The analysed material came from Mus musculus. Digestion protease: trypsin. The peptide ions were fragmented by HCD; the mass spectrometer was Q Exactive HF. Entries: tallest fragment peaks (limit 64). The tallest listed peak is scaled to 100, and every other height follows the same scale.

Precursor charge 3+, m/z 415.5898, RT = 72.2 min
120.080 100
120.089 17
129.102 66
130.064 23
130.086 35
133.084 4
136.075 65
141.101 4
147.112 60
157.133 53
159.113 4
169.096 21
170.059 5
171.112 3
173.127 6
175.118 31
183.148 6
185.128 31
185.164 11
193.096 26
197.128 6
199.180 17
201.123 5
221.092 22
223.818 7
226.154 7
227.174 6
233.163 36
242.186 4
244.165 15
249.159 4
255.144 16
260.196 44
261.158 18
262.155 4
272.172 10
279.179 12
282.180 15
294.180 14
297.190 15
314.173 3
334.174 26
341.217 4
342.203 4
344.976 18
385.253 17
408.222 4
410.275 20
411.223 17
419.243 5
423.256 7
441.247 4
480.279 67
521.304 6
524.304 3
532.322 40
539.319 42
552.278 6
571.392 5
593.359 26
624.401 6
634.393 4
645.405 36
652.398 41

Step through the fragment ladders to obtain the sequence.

Taking the precursor at m/z 415.5898 with its charge of 3+, we get a neutral mass of 1243.748 Da.

From the C-terminus, the y series, with water plus one proton (19.018) as its origin:
y1 147.112: +128.094 = K
y2 260.196: +113.084 = L/I
y3 423.256: +163.060 = Y
y4 480.279: +57.023 = G
y5 593.359: +113.080 = L/I
Gap between the last y ion and the whole peptide (MH+): 651.40 = a gap, not read here

Series: b; read from: N-terminus; start: a proton (1.007):
b2 226.154: +225.147 = perhaps K + P (order unknown)
b3 297.190: +71.036 = A
b4 410.275: +113.085 = L/I
b5 539.319: +129.044 = E
b6 652.398: +113.079 = L/I

These steps get as far as [gap 225.147]ALELLGYLK, leaving the gaps open. L stands for leucine or isoleucine, which have the same mass.

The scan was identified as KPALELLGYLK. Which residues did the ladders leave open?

KP accounts for the 225.147 gap (calc. 225.148).
Its calculated mass is 1243.754 Da, and the precursor gives 1243.748.

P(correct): 0.99
Labelled peaks: 147.112 [y1]; 260.196 [y2]; 423.256 [y3]; 480.279 [y4]; 593.359 [y5]; 226.154 [b2]; 297.190 [b3]; 410.275 [b4]; 539.319 [b5]; 652.398 [b6]; 129.102 [y1-H2O]; 130.086 [y1-NH3]; 242.186 [y2-H2O]; 279.179 [b3-H2O]; 197.128 [b4-NH3^2]; 521.304 [b5-H2O]; 261.158 [b5-H2O^2]; 634.393 [b6-H2O]; 624.401 [a6]; 282.180 [internal PAL]; 334.174 [internal LGY]; 411.223 [internal PALE]; 524.304 [internal PALEL]; 136.075 [immonium Y]